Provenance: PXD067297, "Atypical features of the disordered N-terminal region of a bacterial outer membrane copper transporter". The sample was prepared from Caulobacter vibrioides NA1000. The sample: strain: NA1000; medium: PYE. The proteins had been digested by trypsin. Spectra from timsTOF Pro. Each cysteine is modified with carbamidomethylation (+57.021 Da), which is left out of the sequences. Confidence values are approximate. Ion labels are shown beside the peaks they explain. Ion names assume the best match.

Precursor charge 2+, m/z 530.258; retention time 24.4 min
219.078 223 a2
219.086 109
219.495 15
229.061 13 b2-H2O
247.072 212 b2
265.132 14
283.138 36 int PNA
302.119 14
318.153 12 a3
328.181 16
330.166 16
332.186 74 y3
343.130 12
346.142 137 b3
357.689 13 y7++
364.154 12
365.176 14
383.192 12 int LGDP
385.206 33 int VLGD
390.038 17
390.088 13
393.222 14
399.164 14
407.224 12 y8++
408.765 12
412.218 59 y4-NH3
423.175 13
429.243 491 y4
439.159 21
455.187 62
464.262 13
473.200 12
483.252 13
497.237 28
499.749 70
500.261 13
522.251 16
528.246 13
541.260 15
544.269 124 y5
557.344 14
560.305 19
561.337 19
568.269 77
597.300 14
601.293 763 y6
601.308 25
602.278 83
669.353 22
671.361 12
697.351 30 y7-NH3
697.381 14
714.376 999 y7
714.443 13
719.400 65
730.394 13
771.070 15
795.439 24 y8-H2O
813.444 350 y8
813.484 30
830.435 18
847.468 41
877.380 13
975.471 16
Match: DMVLGDPNAK (99%)
Modifications: none | Elemental formula: C44H74N12O16S | Calculated monoisotopic mass: 1058.5066 Da | Matched intensity: 77% | Bond coverage: 6 of 9 | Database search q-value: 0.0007 | Species: Caulobacter vibrioides | Neutral mass: 1058.501 Da | Residues the ladder does not order: D1-M2, N8-K10